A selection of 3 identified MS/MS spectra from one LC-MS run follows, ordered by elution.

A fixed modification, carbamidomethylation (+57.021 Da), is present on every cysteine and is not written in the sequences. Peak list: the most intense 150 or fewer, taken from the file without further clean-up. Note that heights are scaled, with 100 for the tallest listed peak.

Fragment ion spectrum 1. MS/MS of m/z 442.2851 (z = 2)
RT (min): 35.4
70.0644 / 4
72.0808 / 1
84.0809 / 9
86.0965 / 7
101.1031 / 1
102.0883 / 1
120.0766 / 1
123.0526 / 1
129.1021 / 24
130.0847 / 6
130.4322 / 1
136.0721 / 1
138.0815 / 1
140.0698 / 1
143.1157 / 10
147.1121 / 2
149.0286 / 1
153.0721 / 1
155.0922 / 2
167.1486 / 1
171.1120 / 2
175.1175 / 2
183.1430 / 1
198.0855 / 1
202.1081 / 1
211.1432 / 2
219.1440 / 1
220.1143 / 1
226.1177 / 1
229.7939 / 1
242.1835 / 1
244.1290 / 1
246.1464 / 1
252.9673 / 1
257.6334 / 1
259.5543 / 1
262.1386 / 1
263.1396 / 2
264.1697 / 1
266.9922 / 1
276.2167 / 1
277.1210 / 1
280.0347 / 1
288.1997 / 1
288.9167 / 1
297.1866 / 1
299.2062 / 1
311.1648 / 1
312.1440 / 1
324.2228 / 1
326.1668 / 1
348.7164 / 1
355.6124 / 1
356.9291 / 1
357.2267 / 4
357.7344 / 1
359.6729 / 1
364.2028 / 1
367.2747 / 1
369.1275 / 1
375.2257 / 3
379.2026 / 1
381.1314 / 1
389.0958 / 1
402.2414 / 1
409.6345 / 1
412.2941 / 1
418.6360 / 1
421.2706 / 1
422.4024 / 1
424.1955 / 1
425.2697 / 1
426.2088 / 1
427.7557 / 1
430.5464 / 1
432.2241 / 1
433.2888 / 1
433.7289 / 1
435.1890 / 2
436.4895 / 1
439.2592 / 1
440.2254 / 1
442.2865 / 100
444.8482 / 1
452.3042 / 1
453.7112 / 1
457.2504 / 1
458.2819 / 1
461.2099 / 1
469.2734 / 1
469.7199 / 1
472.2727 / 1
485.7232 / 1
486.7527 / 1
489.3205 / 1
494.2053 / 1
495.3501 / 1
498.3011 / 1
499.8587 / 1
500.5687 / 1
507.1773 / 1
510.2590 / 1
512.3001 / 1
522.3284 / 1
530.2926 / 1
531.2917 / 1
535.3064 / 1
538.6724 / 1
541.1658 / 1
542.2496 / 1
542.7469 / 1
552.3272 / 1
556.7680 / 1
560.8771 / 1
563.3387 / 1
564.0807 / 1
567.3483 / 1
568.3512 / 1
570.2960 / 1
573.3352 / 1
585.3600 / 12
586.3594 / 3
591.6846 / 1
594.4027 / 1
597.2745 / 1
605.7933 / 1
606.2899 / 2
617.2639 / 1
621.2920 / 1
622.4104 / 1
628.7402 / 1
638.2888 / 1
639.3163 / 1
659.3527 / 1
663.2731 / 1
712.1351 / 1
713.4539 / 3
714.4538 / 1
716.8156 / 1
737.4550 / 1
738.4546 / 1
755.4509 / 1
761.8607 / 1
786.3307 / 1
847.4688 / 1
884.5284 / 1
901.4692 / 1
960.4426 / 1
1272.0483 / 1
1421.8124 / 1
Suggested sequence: GLKPLLDK
Probability: 99%
Chemical formula: C41H74N10O11
Calculated mass: 882.5539 Da
Intensity explained: 34%
Backbone bonds with an ion: 5 of 7
Measured neutral mass: 882.556 Da
Order not fixed by the main ion series: G1-L2, P4-L5
Labelled peaks:
- y1-H2O+, 129.10
- y5+, 585.36
- a2+, 143.12
- immonium K-NH3, 84.08
- immonium L/I, 86.10
- y1-NH3+, 130.08
- y6++, 357.23
- immonium P, 70.06
- y3+, 375.23
- y6+, 713.45
- y5+ iso1, 586.36
- y1+, 147.11
- b2+, 171.11
- y6-NH3++, 348.72
- y5-H2O+, 567.35
- b3+, 299.21
- y6+ iso1, 714.45
- b7+, 737.46
- y2+, 262.14
- b7+ iso1, 738.45
- y5-H2O+ iso1, 568.35
- y2-H2O+, 244.13

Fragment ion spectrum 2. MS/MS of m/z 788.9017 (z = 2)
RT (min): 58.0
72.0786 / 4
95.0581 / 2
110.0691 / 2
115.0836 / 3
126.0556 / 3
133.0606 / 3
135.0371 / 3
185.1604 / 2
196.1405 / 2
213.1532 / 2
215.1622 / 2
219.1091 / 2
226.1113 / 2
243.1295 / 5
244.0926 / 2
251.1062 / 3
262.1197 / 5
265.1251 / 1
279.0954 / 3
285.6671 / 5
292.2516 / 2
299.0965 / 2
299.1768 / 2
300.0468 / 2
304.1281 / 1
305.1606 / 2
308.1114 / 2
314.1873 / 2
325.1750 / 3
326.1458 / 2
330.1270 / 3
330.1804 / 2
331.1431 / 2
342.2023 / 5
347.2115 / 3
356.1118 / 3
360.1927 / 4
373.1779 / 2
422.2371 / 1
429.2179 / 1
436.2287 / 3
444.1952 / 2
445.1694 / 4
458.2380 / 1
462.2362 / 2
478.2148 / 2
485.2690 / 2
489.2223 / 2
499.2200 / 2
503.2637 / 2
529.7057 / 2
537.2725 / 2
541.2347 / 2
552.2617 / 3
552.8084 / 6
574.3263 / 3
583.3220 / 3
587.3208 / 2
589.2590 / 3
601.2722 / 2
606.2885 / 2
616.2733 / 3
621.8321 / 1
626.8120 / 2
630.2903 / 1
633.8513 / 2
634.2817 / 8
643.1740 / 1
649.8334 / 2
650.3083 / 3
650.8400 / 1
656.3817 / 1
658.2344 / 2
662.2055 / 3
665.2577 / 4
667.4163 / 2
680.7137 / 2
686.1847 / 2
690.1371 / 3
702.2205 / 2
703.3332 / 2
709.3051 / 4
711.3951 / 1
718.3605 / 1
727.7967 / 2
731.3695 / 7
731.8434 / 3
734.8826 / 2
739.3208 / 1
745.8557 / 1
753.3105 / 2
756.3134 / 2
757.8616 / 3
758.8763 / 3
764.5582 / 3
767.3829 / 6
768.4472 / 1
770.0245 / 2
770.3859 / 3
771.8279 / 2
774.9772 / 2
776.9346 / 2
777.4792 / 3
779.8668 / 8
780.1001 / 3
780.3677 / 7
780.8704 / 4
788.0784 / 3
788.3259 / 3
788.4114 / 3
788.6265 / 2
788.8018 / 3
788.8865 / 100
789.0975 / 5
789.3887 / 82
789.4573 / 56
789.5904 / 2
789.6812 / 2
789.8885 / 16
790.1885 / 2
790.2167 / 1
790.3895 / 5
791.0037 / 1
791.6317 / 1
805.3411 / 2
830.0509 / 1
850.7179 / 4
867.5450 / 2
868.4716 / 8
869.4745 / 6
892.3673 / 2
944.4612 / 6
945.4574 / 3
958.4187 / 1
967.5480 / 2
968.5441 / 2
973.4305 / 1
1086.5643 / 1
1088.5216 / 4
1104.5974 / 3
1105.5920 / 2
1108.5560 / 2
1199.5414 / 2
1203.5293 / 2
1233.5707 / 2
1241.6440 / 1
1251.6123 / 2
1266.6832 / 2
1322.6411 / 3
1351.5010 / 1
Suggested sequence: DYGHHVAIFTGGFR
Probability: 90%
Chemical formula: C73H101N21O19
Calculated mass: 1575.7583 Da
Intensity explained: 42%
Backbone bonds with an ion: 8 of 13
Measured neutral mass: 1575.789 Da
Order not fixed by the main ion series: A7-F9, G11-R14
Labelled peaks:
- precursor++, 788.89
- precursor++ iso1, 789.39
- y8+, 868.47
- precursor-H2O++, 779.87
- precursor-H2O++ iso1, 780.37
- y13++, 731.37
- y10++, 552.81
- y8+ iso1, 869.47
- int GGF, 262.12
- precursor-H2O++ iso2, 780.87
- immonium V, 72.08
- b6+, 709.31
- a2+, 251.11
- b2+, 279.10
- y4+, 436.23
- y10+, 1104.60
- y9+, 967.55
- y12++, 649.83
- y9+ iso1, 968.54
- y2-NH3+, 305.16
- y5+, 537.27
- y10+ iso1, 1105.59
- immonium H, 110.07
- y11+, 1241.64
- y10-H2O+, 1086.56

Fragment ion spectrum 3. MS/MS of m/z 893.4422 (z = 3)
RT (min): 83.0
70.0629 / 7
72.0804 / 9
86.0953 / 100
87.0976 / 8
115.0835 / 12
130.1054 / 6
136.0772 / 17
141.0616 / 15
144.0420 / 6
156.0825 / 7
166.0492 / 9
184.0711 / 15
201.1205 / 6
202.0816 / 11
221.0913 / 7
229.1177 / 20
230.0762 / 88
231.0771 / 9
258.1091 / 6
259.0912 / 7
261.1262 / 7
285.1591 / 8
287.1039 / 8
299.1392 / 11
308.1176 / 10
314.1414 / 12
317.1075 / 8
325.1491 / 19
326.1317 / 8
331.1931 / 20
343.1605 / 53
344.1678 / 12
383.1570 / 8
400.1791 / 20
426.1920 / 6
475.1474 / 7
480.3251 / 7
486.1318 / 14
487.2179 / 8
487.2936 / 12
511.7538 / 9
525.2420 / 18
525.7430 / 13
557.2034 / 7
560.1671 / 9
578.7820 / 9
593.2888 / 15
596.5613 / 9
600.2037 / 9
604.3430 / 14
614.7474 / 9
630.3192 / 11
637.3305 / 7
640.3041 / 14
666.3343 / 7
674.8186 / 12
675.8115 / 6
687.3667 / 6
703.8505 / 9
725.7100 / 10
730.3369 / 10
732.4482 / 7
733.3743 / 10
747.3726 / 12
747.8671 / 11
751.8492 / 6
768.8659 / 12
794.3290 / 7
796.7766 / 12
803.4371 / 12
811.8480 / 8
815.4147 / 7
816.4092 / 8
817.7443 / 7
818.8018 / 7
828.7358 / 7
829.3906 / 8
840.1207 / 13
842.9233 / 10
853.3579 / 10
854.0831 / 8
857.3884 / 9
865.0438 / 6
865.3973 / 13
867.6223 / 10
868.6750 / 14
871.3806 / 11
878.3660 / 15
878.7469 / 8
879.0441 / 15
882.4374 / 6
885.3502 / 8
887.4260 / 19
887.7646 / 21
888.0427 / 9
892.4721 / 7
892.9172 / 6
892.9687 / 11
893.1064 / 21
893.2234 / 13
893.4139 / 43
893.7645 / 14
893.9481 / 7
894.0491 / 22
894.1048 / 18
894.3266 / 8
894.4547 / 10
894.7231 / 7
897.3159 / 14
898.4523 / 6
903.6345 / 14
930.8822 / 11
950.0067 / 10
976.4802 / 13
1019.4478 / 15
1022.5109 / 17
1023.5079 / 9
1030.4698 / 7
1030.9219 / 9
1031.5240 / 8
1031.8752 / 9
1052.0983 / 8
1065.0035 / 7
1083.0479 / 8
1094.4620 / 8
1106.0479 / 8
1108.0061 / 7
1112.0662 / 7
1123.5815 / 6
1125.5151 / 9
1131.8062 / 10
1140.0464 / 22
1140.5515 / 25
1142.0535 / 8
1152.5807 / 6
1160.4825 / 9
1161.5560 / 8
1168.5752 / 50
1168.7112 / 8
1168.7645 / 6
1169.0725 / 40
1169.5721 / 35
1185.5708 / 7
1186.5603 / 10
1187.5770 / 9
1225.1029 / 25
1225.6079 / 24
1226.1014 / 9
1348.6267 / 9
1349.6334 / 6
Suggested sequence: NDLGGCYIRPIAYYGYDSLGVSPK
Probability: 99%
Chemical formula: C121H180N30O37S
Calculated mass: 2677.2846 Da
Intensity explained: 46%
Backbone bonds with an ion: 13 of 23
Measured neutral mass: 2677.305 Da
Order not fixed by the main ion series: N1-D2, G5-C6, I8-R9, P10-I11, Y16-L19, G20-V21, S22-K24
Labelled peaks:
- immonium L/I, 86.10
- b2+, 230.08
- b3+, 343.16
- y21++, 1168.58
- y21++ iso1, 1169.07
- y21++ iso2, 1169.57
- y22++, 1225.10
- y20++ iso1, 1140.55
- y22++ iso1, 1225.61
- y20++, 1140.05
- precursor-H2O+++ iso1, 887.76
- y3+, 331.19
- int DL, 229.12
- b4+, 400.18
- b3-H2O+, 325.15
- precursor-H2O+++, 887.43
- b9++, 525.24
- y10+, 1022.51
- immonium Y, 136.08
- y11++, 593.29
- b9++ iso1, 525.74
- y5+, 487.29
- b13++, 747.37
- y12++, 674.82
- b11++, 630.32
- a2+, 202.08
- y17++, 950.01
- immonium V, 72.08
- b15++, 857.39
- y12+, 1348.63
- b6-NH3+, 600.20
- y22++ iso2, 1226.10
- b2+ iso1, 231.08
- y10+ iso1, 1023.51
- y10++, 511.75
- immonium L/I iso1, 87.10
- b4-NH3+, 383.16
- b3-NH3+, 326.13
- y18++, 1031.52
- y15++, 815.41
- int IRPI, 480.33
- int YG, 221.09
- immonium P, 70.06
- y11+, 1185.57
- int SL, 201.12
- y12+ iso1, 1349.63

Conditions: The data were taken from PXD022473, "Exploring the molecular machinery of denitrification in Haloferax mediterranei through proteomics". The sample was sourced from Haloferax mediterranei ATCC 33500. Proteins were proteolysed with trypsin. The data were collected using CID fragmentation.